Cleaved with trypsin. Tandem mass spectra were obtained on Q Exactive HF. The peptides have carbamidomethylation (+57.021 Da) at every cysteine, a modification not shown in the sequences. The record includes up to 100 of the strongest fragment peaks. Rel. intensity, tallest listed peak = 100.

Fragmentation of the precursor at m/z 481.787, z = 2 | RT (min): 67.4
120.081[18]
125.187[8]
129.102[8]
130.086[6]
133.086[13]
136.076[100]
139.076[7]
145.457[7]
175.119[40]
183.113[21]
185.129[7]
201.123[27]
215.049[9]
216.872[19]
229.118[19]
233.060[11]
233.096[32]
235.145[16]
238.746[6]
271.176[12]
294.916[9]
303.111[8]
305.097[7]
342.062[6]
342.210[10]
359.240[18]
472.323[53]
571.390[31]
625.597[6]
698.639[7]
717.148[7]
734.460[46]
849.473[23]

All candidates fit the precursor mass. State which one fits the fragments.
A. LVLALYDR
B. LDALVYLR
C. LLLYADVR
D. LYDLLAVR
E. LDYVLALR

Which one? E, LDYVLALR. The counts of b and y ions that match are 2 for A, 4 for B, 2 for C, 3 for D and 7 for E.

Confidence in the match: near certain
Annotation:
y1 +R 175.119
y3 +AL 359.240
y4 +L 472.323
y5 +V 571.390
y6 +Y 734.460
y7 +D 849.473
b2 +LD 229.118
y2-NH3 271.176
y3-NH3 342.210
a2 201.123
internal LA 185.129
Imm-Y 136.076